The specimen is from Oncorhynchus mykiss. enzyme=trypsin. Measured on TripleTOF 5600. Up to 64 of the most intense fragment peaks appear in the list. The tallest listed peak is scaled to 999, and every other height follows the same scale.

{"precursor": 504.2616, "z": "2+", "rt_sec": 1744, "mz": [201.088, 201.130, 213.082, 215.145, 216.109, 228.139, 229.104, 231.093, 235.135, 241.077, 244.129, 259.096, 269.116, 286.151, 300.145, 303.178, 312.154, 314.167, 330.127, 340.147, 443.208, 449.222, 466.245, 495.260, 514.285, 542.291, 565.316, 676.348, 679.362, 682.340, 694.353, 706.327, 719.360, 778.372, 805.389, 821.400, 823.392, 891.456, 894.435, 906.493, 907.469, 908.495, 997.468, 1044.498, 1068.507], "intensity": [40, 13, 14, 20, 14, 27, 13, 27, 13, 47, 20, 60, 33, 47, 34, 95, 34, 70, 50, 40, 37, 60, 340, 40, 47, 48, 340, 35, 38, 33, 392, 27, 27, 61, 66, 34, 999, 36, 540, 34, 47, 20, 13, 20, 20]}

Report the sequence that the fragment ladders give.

Neutral precursor mass: 1006.509 Da, from m/z 504.2616 at charge 2+.

y ions, from the C-terminus, starting at water plus a proton (19.018):
y2 303.178: +284.160 = a gap that fits Q + R (order open)
y3 466.245: +163.067 = Y
y4 565.316: +99.071 = V
y5 694.353: +129.037 = E
y6 823.392: +129.039 = E
y7 894.435: +71.043 = A
Spacing between the final y ion and MH+: 113.08 = L/I

Beginning at a proton (1.007), read the b ions from the N-terminus:
b? 314.167: +313.160 = an unread stretch
b? 443.208: +129.041 = E
b? 542.291: +99.083 = V
Subtract the last b ion from the whole peptide (MH+, less water): 447.21 = an unread stretch

Reading, N- to C-terminus: LAEEVY<gap 284.160> (unresolved stretches are given as masses). Mass does not tell L from I, so L stands for either.

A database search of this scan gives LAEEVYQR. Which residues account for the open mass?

- QR: calculated 284.160, observed 284.160
Whole peptide: calculated 1006.508 Da, measured 1006.509.

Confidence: 99%
Fragment matches:
  303.178 y2
  466.245 y3
  565.316 y4
  694.353 y5
  823.392 y6
  894.435 y7
  314.167 b3
  443.208 b4
  542.291 b5
  286.151 y2-NH3
  449.222 y3-NH3
  676.348 y5-H2O
  805.389 y6-H2O
  514.285 a5
  495.260 precursor-H2O(2+)
  201.088 int(AE)